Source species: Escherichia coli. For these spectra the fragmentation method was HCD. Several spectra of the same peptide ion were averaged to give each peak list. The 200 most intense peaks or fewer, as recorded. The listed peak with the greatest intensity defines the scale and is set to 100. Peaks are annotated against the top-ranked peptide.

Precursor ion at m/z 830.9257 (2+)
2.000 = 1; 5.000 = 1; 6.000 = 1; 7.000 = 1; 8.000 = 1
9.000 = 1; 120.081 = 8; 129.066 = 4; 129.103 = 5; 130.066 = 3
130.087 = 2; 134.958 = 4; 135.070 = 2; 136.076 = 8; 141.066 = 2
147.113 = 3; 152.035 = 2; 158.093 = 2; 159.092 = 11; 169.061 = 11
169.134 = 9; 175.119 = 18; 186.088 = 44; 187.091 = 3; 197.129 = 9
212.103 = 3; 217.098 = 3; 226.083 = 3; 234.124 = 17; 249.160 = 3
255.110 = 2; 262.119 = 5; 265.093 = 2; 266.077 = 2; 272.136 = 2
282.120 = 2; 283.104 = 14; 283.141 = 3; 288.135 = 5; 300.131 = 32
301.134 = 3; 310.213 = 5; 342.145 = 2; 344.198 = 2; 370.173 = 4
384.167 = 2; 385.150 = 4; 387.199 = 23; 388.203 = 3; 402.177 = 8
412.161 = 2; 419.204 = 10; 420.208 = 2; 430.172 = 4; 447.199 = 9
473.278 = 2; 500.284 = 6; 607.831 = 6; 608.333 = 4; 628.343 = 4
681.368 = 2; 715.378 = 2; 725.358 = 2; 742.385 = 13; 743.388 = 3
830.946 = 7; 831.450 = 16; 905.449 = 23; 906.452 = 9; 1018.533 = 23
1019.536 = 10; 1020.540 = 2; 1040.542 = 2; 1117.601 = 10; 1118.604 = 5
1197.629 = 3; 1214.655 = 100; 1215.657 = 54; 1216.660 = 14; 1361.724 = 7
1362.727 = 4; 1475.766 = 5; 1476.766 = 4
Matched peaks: 175.119 [y(1)]; 387.199 [y(3)]; 500.284 [y(4)]; 628.343 [y(5)]; 742.385 [y(6)]; 905.449 [y(7)]; 1018.533 [y(8)]; 1117.601 [y(9)]; 1214.655 [y(10)]; 607.831 [y(10)^2]; 1361.724 [y(11)]; 681.368 [y(11)^2]; 1475.766 [y(12)]; 186.088 [b(2)]; 300.131 [b(3)]; 447.199 [b(4)]; 370.173 [y(3)-NH3]; 725.358 [y(6)-NH3]; 1197.629 [y(10)-NH3]; 169.061 [b(2)-NH3]; 282.120 [b(3)-H2O]; 283.104 [b(3)-NH3]; 430.172 [b(4)-NH3]; 158.093 [a(2)]; 272.136 [a(3)]; 419.204 [a(4)]; 169.134 [internal-PV-CO]; 197.129 [internal-PV]; 234.124 [internal-NF-CO]; 262.119 [internal-NF]; 310.213 [internal-PVL]; 344.198 [internal-FPV]; 473.278 [internal-PVLY]; 715.378 [internal-PVLYNQ]; 120.081 [imm(F)]; 136.076 [imm(Y)]; 187.091 [b(2) 13C]; 301.134 [b(3) 13C]; 388.203 [y(3) 13C]; 420.208 [a(4) 13C]; 608.333 [y(10)^2 13C]; 743.388 [y(6) 13C]; 906.452 [y(7) 13C]; 1019.536 [y(8) 13C]; 1020.540 [y(8) 13C2]; 1118.604 [y(9) 13C]; 1215.657 [y(10) 13C]; 1216.660 [y(10) 13C2]; 1362.727 [y(11) 13C]; 1476.766 [y(12) 13C]
Peptide matches:
1. GQNFPVLYNQLPDR [99%]
PTMs: none
Calculated monoisotopic mass: 1659.8369 Da
From protein: Cyclic di-GMP-binding protein (bcsB, P37652)
Position in protein: 262-275
Stretches of unproven order: G1-Q2, P12-D13